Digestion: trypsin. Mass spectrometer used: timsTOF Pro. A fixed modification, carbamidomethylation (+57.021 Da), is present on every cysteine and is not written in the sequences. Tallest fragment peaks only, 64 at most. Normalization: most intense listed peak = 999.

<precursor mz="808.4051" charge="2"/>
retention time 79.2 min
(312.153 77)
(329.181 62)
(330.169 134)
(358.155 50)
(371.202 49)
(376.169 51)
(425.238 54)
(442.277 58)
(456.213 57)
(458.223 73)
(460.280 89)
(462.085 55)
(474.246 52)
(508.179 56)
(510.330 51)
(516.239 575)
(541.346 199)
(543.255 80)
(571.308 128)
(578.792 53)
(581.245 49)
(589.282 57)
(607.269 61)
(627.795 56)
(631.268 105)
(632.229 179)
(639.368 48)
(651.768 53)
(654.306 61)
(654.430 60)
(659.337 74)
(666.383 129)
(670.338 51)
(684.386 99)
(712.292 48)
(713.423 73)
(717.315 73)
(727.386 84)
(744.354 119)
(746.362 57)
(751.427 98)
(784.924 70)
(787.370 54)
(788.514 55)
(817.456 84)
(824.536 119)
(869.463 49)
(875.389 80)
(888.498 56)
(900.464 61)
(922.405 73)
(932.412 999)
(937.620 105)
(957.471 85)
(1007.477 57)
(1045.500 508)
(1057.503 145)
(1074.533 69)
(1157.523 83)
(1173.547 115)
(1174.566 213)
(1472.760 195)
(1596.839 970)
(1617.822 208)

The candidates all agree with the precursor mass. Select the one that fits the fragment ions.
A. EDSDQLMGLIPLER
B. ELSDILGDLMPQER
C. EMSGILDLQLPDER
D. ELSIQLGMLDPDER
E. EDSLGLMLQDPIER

Answer: D

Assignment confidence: almost certain
Peaks accounted for: 932.41 y8, 516.24 y4, 1045.50 y9, 330.17 b3, 666.38 b6-18, 571.31 b5, 744.35 y6, 1173.55 y10, 631.27 y5, 684.39 b6, 875.39 y7, 312.15 b3-18, 329.18 int SIQ, 425.24 b4-18